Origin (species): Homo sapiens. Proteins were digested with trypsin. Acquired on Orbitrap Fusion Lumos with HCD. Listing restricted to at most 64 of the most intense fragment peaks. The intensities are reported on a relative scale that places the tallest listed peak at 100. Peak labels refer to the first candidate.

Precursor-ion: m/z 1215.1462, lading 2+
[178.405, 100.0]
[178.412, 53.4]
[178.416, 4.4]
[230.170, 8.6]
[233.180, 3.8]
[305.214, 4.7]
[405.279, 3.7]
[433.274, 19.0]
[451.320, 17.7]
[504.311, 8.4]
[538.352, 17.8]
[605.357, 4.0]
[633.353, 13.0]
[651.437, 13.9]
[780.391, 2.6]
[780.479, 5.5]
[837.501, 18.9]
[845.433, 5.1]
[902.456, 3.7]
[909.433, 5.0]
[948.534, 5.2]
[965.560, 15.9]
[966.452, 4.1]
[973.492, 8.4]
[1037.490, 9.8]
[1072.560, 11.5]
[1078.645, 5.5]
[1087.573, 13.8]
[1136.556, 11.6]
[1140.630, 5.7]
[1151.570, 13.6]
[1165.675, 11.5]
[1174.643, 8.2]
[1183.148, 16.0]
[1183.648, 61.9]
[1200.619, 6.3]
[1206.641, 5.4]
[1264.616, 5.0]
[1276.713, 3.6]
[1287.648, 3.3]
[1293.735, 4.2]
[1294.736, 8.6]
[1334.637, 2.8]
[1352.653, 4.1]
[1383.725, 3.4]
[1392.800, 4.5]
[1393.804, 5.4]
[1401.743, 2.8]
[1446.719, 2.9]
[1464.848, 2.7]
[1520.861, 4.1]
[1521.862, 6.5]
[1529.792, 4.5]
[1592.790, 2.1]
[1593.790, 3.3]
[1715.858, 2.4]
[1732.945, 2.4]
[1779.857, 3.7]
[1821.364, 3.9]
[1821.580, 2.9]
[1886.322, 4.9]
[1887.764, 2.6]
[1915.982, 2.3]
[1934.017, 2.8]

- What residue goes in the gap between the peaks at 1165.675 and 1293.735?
  Gap 128.060: glutamine (Q), residue mass 128.059.

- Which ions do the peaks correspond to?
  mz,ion
451.320,y1
538.352,y2
651.437,y3
780.479,y4
837.501,y5
965.560,y6
1078.645,y7
1165.675,y8
1293.735,y9
1392.800,y10
1520.861,y12
433.274,b1
504.311,b2
633.353,b3
780.391,b4
909.433,b5
966.452,b6
1037.490,b7
1136.556,b8
1264.616,b9
1592.790,b12
948.534,y6-NH3
1276.713,y9-NH3
1732.945,y14-CH4SO
845.433,b5-CH4SO
902.456,b6-CH4SO
973.492,b7-CH4SO
1072.560,b8-CH4SO
1200.619,b9-CH4SO
1287.648,b10-CH4SO
1446.719,b11-H2O
405.279,a1
605.357,a3
1183.148,p-CH4SO²⁺
1206.641,p-NH3²⁺
305.214,intact tag
1393.804,y10 isotope
1521.862,y12 isotope
1593.790,b12 isotope

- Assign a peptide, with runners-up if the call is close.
  1. [TMTpro]-QAEM[Oxidation]EGAVQSIQGELSK[TMTpro] 0.99

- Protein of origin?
  Caveolae-associated protein 1 (CAVIN1, Q6NZI2), residues 79 to 95.

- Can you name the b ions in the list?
  b1, b2, b3, b4, b5, b6, b7, b8, b9 and b12.